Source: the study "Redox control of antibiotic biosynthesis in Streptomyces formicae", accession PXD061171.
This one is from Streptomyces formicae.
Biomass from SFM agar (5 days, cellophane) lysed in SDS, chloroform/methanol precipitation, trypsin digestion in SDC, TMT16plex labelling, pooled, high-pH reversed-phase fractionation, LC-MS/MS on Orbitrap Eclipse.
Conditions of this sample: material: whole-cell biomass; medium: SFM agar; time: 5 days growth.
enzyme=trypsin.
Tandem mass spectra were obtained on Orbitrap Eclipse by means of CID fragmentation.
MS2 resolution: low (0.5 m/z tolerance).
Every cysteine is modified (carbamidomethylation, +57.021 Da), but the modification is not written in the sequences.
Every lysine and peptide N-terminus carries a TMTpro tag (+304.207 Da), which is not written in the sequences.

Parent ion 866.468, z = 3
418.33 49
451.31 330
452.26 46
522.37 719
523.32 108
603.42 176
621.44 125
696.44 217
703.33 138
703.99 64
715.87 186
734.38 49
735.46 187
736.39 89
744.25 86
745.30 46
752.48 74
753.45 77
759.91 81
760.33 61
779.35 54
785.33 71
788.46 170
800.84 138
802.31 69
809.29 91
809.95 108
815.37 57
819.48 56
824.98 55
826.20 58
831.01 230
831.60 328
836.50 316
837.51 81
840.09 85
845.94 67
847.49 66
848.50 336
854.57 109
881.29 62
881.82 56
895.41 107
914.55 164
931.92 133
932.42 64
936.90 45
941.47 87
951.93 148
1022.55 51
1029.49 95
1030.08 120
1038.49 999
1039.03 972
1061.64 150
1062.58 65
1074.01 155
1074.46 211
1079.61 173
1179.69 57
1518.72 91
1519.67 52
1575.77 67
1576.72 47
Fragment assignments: y1 (451.31), y2 (522.37), y3 (621.44), y4 (735.46), y5 (836.50), y6 (1022.55), y7 (1079.61), b1 (418.33), b3 (603.42), b5 (815.37), b6 (914.55), b7 (1061.64), b11^2+ (703.33), b12 (1518.72), b13 (1575.77), b13^2+ (788.46), b15^2+ (931.92), b17^2+ (1038.49), b18^2+ (1074.46), y5-NH3 (819.48), b13-H2O^2+ (779.35), b17-H2O^2+ (1029.49), b12^2+ or y12-H2O^2+ (759.91), y1 isotope (452.26), y2 isotope (523.32), y4 isotope (736.39), y5 isotope (837.51), b12 isotope (1519.67), b13 isotope (1576.72)
Best hit: LGQPDVFGDDGLGWTNVAK
Confidence in the match: confident, 99%
Monoisotopic mass: 2596.3782 Da
Share of listed intensity explained: 52%
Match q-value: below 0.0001
Protein: PTS system, N-acetylglucosamine-specific IIB component / PTS system, N-acetylglucosamine-specific IIC component (KY5_3043, A0A291Q8L9)
Protein positions: 44-62
Observed mass: 2596.382 Da
Order not fixed by the main ion series: G2-Q3, P4-D5, G8-G11